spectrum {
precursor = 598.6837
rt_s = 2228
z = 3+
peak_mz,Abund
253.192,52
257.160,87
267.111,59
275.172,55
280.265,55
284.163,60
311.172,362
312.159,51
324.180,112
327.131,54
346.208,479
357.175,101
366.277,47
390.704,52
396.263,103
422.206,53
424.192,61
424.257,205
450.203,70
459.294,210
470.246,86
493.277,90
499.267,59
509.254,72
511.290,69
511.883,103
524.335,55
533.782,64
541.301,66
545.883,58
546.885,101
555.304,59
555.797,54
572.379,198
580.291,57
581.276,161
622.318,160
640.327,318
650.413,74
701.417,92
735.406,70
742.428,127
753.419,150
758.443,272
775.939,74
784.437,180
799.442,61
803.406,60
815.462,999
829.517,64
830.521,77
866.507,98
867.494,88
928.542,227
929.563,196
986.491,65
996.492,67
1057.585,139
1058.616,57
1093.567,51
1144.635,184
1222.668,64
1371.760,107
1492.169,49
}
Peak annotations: [(275.172, "y2"), (346.208, "y3"), (459.294, "y4"), (572.379, "y5"), (701.417, "y6"), (758.443, "y7"), (815.462, "y8"), (928.542, "y9"), (1057.585, "y10"), (1144.635, "y11"), (1371.760, "y13"), (784.437, "y15++"), (650.413, "b6"), (866.507, "b8"), (1222.668, "b12"), (257.160, "y2-H2O"), (775.939, "y15-NH3++"), (311.172, "PVN internal"), (357.175, "ELGG internal"), (424.257, "IPVN internal"), (511.290, "PVNLS internal"), (640.327, "PVNLSE internal")]
Putative IDs:
1) IIPVNLSELGGELIAQK 0.99
PTMs: none; Formula: C81H140N20O25; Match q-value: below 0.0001; Taxon: Myxococcus xanthus

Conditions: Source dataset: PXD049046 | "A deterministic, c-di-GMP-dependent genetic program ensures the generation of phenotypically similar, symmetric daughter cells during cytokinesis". The sample under study is from Myxococcus xanthus. Sample conditions: material: cells; treatment: biotin 100 µM and cephalexin 35 µg/ml; time: 4 h; medium: 1% CTT liquid medium; extract: streptavidin enrichment of biotinylated proteins, on-bead tryptic digest. Peptides were produced with trypsin as the protease. MS instrument: Orbitrap Exploris 480 | fragmentation: HCD.